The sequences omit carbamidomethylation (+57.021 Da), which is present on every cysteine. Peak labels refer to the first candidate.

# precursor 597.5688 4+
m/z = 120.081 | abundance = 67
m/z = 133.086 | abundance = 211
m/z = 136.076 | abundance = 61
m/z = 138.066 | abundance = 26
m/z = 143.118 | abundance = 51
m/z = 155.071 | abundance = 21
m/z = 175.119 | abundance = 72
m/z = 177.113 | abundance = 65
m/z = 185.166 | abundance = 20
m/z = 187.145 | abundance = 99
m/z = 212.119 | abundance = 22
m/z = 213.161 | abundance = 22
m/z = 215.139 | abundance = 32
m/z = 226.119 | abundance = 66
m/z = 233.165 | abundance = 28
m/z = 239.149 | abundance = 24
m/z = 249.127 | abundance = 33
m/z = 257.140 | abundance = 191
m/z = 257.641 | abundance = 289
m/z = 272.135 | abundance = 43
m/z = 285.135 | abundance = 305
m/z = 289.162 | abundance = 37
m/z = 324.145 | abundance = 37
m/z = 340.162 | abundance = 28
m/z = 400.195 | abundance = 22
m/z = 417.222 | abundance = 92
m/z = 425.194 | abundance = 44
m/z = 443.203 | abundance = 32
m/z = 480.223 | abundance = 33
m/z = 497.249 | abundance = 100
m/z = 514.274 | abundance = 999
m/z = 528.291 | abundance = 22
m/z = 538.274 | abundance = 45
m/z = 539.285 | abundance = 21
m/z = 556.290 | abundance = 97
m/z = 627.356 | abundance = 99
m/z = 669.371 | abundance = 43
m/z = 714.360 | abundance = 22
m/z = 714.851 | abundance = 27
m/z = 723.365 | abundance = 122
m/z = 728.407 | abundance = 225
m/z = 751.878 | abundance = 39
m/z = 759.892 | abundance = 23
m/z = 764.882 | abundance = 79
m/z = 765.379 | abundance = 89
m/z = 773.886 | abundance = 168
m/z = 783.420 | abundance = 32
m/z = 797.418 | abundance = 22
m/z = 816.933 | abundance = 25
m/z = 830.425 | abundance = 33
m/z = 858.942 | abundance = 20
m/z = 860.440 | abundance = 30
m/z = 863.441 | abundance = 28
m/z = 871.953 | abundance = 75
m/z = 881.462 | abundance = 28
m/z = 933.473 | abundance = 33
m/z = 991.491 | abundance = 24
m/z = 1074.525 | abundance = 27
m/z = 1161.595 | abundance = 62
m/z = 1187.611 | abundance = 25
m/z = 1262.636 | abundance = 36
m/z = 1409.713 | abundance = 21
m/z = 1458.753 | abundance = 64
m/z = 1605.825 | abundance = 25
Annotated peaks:
mz,ion
175.119,y1+
289.162,y2+
417.222,y3+
514.274,y4+
257.641,y4++
627.356,y5+
728.407,y6+
285.135,b2+
443.203,b4+
556.290,b5+
669.371,b6+
783.420,b7+
723.365,b12++
773.886,b13++
830.425,b14++
272.135,y2-NH3+
400.195,y3-NH3+
497.249,y4-NH3+
249.127,y4-NH3++
324.145,b3-H2O+
425.194,b4-H2O+
538.274,b5-H2O+
714.360,b12-H2O++
714.851,b12-NH3++
764.882,b13-H2O++
765.379,b13-NH3++
871.953,b15-H2O++
257.140,a2+
528.291,a5+
187.145,int TI-CO
215.139,int TI
226.119,int PQ
340.162,int PQN
120.081,immonium F
136.076,immonium Y
Rank 1: HFGTILNYLRDDTITLPQNR (very high, 99%)
Modifications: none
Error: +2.8 ppm
Intensity explained: 78%
Bonds covered: 13 of 19
Source protein: BTB/POZ domain-containing adapter for CUL3-mediated RhoA degradation protein 2 (TNFAIP1, Q13829)
Location: 79-98
Protein's organism: Homo sapiens

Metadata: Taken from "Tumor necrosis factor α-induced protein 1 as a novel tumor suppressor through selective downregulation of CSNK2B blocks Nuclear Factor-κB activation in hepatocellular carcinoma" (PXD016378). Biological source: Homo sapiens. The study examines TNFAIP1 as a tumor suppressor in hepatocellular carcinoma acting through CSNK2B and NF-κB. Interaction partners of Myc-tagged TNFAIP1 were pulled down from MHCC97H cells by anti-Myc co-immunoprecipitation and identified by LC-MS/MS. Sample conditions: strain: MHCC97H; material: cells; genotype: overexpression of Myc-tagged TNFAIP1; treatment: anti-Myc co-immunoprecipitation; extract: anti-Myc pull-down, in-gel tryptic digest. Proteins were subjected to digestion with trypsin. Recorded with HCD fragmentation (instrument: Q Exactive HF-X).